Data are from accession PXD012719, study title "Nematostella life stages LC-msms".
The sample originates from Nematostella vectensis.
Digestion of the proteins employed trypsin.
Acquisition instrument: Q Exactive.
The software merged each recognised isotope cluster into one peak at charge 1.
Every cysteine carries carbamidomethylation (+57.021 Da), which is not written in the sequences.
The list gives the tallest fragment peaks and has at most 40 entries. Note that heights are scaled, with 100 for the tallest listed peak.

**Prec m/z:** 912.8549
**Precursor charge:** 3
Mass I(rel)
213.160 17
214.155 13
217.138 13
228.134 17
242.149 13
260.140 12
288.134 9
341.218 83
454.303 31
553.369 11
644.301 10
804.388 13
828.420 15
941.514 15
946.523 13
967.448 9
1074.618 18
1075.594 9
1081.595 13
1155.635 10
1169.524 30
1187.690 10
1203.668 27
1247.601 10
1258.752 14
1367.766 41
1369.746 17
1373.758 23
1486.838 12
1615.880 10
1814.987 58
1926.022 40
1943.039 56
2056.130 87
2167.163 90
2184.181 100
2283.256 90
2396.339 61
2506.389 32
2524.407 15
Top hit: LVQLVQLQAQEIDALKDEITLLSR
Confidence: 99%
Other candidates: none in contention
Formula: C121H210N32O39 | Precursor error: -0.2 ppm | Matched intensity: 78% | Cleavages seen: 14 of 23 | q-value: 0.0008 | Protein: Uncharacterized protein (NEMVEDRAFT_v1g17368, A7SVF3) | Observed mass: 2735.543 Da
Fragment matches:
2184.181,y19
2283.256,y20
2167.163,y19-17
2056.130,y18
341.218,b3
2396.339,y21
1814.987,y16
1943.039,y17
1926.022,y17-17
2506.389,y22-18
454.303,b4
1373.758,y12
1074.618,y9
213.160,b2
228.134,int VQ
2524.407,y22
1258.752,y11
946.523,y8
242.149,int QL
214.155,int QL-28
1486.838,y13
553.369,b5
1187.690,y10
1615.880,y14